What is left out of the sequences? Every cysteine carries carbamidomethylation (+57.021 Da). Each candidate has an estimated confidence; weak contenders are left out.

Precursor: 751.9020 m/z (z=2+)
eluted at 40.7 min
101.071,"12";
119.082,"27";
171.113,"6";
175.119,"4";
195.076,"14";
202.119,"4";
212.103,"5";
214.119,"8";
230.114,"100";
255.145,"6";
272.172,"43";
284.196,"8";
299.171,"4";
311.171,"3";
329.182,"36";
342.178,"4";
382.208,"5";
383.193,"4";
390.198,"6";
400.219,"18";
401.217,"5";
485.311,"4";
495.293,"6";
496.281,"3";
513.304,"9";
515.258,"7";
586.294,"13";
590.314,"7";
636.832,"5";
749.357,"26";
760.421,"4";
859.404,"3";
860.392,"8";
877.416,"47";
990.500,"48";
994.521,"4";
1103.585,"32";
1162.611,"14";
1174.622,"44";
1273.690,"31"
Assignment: TQVALIQYANEPR (prob. 0.99)
Mods: none
Formula: C66H107N19O21
Share of listed intensity explained: 85%
Cleavages seen: 11 of 12
Protein match: Integrin alpha-2 (Itga2, Q62469)
Position in protein: 206-218
Species: Mus musculus
Annotated peaks: 101.07: imm Q, 171.11: int. VA, 175.12: y1, 202.12: a2, 212.10: b2-H2O, 230.11: b2, 255.15: y2-NH3, 272.17: y2, 284.20: int. VAL, 299.17: int. QVA, 311.17: b3-H2O, 329.18: b3, 382.21: b4-H2O, 383.19: b4-NH3, 400.22: b4, 401.22: y3, 485.31: a5, 495.29: b5-H2O, 496.28: b5-NH3, 513.30: b5, 515.26: y4, 586.29: y5, 749.36: y6, 859.40: y7-H2O, 860.39: y7-NH3, 877.42: y7, 990.50: y8, 1103.59: y9, 1174.62: y10, 1273.69: y11

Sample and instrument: The study's record names Homo sapiens and Mus musculus. Enzymatic digestion was performed using trypsin. How were the ions fragmented? By HCD.